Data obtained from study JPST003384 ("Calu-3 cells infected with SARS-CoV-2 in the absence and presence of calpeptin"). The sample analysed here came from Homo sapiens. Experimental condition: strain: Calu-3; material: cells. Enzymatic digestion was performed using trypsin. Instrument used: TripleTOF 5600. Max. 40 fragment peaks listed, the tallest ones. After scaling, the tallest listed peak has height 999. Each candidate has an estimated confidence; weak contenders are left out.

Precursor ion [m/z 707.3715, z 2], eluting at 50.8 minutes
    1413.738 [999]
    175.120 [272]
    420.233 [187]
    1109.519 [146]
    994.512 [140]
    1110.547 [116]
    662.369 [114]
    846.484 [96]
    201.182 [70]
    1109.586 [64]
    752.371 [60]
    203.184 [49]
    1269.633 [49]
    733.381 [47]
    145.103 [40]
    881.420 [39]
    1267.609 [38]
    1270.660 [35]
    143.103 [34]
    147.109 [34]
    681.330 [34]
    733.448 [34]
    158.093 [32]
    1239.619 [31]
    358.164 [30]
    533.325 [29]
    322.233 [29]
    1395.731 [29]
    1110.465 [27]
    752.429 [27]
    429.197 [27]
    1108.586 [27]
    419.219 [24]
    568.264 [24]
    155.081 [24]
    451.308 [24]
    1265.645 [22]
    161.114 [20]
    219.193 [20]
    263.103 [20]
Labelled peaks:
- 175.120: y1
- 568.264: y4
- 681.330: y5
- 752.371: y6
- 881.420: y7
- 994.512: y8
- 420.233: b1
- 533.325: b2
- 662.369: b3
- 846.484: b5
- 1239.619: b8
- 158.093: y1-NH3
- 1413.738: parent
Interpretation: [iTRAQ8plex]-DLEALMFDR (prob. 0.99)
Modified residues: an iTRAQ 8-plex tag on the N-terminus | Theoretical neutral mass: 1412.7277 Da | Precursor mass error: +0.6 ppm | Matched intensity: 65% | Backbone bonds with an ion: 6 of 8 | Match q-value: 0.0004 | Source protein: Phosphoglucomutase-1 (PGM1, P36871) | Neutral mass: 1412.728 Da | Order not shown by the fragments: M6-D8